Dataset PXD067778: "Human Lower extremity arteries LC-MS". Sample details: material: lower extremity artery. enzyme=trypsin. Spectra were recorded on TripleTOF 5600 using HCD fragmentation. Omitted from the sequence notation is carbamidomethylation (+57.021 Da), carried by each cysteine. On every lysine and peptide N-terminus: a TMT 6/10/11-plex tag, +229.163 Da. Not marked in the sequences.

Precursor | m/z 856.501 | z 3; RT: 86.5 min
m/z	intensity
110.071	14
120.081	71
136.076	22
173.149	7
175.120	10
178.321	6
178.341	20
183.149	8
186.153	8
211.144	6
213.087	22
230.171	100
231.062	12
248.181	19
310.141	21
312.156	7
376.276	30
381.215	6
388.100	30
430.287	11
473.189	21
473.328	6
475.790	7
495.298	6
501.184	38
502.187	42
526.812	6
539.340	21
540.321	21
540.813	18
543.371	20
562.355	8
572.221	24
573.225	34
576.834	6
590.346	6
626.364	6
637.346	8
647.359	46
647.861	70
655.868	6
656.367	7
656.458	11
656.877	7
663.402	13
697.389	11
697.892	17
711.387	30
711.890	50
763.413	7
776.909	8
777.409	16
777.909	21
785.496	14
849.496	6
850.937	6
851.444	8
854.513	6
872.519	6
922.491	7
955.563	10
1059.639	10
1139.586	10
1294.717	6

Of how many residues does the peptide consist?
It contains 19 residues.

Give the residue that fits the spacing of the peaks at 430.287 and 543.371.
It works out to 113.084, which fits leucine or isoleucine (L/I) (residue mass 113.084).

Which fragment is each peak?
- Y immonium, 136.076
- cleaved tag, 230.171
- y(1), 376.276
- b(2), 430.287
- b(3), 543.371
- y(2), 562.355
- b(4), 656.458
- y(3), 663.402
- b(5), 785.496
- y(5), 849.496
- b(6)-H2O, 854.513
- b(6), 872.519
- b(7)-H2O, 955.563
- y(7), 1059.639
- b(10), 1294.717

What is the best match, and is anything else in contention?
{"SIILESTYTGTLPISVTWK": 0.99}

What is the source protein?
Titin (TTN, Q8WZ42), residues 6929 to 6947.

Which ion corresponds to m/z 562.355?
m/z 562.355 is y(2): the last 2 residues (WK), charge 1+.

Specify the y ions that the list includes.
y1, y2, y3, y5 and y7.

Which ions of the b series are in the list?
b2, b3, b4, b5, b6 and b10.